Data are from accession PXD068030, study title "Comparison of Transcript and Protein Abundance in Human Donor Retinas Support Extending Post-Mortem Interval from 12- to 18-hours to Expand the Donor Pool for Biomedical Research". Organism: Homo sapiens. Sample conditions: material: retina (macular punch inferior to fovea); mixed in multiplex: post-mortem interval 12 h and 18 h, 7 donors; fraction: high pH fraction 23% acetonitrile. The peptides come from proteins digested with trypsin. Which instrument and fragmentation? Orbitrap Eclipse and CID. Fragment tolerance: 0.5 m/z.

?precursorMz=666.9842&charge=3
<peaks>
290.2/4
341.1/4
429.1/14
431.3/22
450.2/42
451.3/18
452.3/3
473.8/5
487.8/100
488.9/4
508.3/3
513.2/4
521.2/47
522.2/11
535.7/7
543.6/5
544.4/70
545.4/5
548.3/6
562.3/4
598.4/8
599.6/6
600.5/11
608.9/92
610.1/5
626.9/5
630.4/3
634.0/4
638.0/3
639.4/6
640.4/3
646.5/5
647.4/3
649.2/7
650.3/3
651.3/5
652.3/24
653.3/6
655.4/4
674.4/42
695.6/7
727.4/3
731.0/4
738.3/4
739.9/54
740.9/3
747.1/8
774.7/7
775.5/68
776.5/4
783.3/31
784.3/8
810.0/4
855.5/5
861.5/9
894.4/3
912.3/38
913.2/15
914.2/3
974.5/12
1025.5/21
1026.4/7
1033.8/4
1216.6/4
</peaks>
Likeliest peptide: (+304.21)-GEAGQNLLEMMAC(+57.02)DR
Probability correct: 0.99
PTMs: a TMTpro tag on the N-terminus and carbamidomethylation on C13 | Formula: C74[13C]7H136N22[15N]2O28S3 | Calculated monoisotopic mass: 1997.9294 Da | Error: +0.7 ppm | Explained intensity: 79% | Precursor neutral mass: 1997.931 Da | Order not fixed by the main ion series: G1-A3, G4-Q5, D14-R15
Marked peaks: 487.8 is b7++ | 608.9 is b9++ | 544.4 is b8++ | 775.5 is b12++ | 739.9 is b11++ | 521.2 is y4 | 450.2 is y3 | 674.4 is b10++ | 912.3 is y7 | 783.3 is y6 | 652.3 is y5 | 431.3 is b6++ | 1025.5 is y8 | 913.2 is y7 13C | 974.5 is b7 | 522.2 is y4 13C | 861.5 is b6 | 784.3 is y6 13C | 1026.4 is y8 13C | 653.3 is y5 13C | 855.5 is b13++ | 626.9 is y10++ | 1216.6 is b9 | 290.2 is y2 | 513.2 is y8++ | 562.3 is b3 | 894.4 is y7-H2O